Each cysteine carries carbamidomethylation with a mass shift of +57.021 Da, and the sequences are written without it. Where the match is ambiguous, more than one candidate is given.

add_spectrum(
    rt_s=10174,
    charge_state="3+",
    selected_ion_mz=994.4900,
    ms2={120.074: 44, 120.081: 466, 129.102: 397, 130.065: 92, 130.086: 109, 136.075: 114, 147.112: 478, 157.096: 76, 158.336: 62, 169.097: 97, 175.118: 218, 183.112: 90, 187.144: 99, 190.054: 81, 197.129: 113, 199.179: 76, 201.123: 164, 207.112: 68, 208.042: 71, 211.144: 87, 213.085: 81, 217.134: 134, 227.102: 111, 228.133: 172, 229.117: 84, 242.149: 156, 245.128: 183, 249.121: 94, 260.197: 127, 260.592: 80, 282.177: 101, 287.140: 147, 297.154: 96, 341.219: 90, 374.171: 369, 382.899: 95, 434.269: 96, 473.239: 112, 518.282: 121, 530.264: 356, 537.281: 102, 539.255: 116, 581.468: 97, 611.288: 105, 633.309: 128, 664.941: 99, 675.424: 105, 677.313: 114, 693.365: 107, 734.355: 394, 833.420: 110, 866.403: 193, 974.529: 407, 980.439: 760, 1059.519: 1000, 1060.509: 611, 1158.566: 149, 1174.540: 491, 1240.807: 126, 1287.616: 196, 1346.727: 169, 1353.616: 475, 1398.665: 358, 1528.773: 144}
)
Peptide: PGSSYFNLNPFEVLQIDPEVTDEEIK picked at isotope +1 [90%]
Mods: none
Molecular formula: C135H202N30O46
Monoisotopic mass: 2979.4389 Da
Bond coverage: 13 of 25
Source protein: DnaJ homolog subfamily C member 8 (DNAJC8, O75937)
Protein positions: 49-74
Taxon: Homo sapiens
Order taken from the database: P1-L8, P10-E12, L14-Q15, P18-E19
What each peak is: 120.081 [imm(F)], 129.102 [y1-H2O], 130.086 [y1-NH3], 136.075 [imm(Y)], 147.112 [y1], 183.112 [internal VT-H2O], 201.123 [internal VT], 213.085 [internal DP], 217.134 [internal PF-CO], 227.102 [internal PE], 228.133 [internal NL], 229.117 [internal EV], 242.149 [internal LQ], 245.128 [internal PF], 260.197 [y2], 341.219 [internal VLQ], 374.171 [internal PFE], 473.239 [internal PFEV], 518.282 [y4], 530.264 [y9^2], 633.309 [y5], 734.355 [y6], 833.420 [y7], 866.403 [b8], 980.439 [b9], 1059.519 [y9], 1174.540 [y10], 1287.616 [y11], 1353.616 [b12], 1398.665 [y12-NH3], 1528.773 [y13]

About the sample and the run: The specimen is from Homo sapiens. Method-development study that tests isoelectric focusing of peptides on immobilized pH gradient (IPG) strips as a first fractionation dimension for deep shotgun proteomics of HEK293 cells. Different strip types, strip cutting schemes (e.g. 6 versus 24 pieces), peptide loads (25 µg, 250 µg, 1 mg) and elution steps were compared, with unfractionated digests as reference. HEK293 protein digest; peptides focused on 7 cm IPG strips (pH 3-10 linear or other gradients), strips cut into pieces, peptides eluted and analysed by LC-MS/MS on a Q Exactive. The sample: run type: fraction series; strain: HEK293; material: cells; dose: 1 mg peptide; fraction: 01. Peptides were generated by digestion with trypsin. Ions fragmented via HCD.